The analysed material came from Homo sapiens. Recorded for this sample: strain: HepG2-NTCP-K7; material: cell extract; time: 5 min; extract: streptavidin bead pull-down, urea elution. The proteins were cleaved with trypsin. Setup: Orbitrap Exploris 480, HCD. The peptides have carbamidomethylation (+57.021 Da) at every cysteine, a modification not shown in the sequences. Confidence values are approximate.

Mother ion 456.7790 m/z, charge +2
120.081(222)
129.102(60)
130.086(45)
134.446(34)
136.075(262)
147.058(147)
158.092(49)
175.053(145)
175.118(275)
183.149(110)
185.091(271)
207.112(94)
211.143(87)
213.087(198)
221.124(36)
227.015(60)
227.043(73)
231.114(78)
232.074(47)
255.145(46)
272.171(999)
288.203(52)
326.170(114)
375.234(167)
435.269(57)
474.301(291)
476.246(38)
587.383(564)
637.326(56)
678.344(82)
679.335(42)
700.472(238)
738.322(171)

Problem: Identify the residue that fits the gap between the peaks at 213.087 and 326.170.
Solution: The two peaks differ by 113.083; this matches leucine or isoleucine (L/I), residue mass 113.084.

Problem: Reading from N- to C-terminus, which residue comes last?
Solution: The residue is arginine (R).

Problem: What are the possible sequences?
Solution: DPILVSLR (confidence 0.99)

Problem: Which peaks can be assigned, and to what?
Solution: 158.092 y(1)-17, 175.118 y(1), 183.149 int. PI-28, 185.091 a(2), 211.143 int. PI, 213.087 b(2), 288.203 y(2), 326.170 b(3), 375.234 y(3), 474.301 y(4), 587.383 y(5), 700.472 y(6)

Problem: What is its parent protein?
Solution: Coronin-2A (CORO2A, Q92828), residues 391 to 398 (not unique: other genes encoding it, 1).

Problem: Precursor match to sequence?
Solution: Compared with the calculated m/z (456.7793), the error amounts to -0.6 ppm.